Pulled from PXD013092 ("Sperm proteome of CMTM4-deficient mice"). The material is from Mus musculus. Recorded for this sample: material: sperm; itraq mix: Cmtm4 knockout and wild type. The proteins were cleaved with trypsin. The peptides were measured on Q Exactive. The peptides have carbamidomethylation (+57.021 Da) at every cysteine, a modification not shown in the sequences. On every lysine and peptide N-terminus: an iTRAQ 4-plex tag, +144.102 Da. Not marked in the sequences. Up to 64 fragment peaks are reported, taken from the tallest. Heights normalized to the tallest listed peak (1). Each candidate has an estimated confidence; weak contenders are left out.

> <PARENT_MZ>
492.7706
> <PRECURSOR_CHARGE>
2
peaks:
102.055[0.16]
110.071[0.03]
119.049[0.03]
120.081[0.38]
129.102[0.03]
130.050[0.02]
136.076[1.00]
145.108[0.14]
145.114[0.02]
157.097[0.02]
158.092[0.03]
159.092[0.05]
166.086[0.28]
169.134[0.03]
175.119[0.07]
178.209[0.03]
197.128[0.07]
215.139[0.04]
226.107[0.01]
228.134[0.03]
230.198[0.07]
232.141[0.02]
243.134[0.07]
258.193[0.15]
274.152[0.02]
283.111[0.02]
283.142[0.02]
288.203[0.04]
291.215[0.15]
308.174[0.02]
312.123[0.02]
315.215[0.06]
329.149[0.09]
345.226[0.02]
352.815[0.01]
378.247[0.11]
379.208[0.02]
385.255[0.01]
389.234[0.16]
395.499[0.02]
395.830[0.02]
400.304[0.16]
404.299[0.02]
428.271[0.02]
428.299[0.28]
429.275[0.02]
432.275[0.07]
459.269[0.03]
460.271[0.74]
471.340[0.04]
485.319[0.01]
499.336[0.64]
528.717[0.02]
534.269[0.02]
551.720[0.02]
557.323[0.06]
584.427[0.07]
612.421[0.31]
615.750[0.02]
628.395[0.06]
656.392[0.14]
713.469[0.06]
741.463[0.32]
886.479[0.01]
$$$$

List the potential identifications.
IMAPVYF
P(correct): 98%

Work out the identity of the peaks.
120.081 Imm-F, 136.076 Imm-Y, 145.108 whole tag, 166.086 y1, 169.134 internal-PV-CO, 197.128 internal-PV, 230.198 a1, 258.193 b1, 329.149 y2, 389.234 b2, 432.275 a3, 460.271 b3, 557.323 b4, 628.395 a5, 656.392 b5

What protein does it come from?
Acid ceramidase (Asah1, Q9WV54), residues 274 to 280.

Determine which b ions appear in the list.
b1, b2, b3, b4 and b5.

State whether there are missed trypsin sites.
There are none.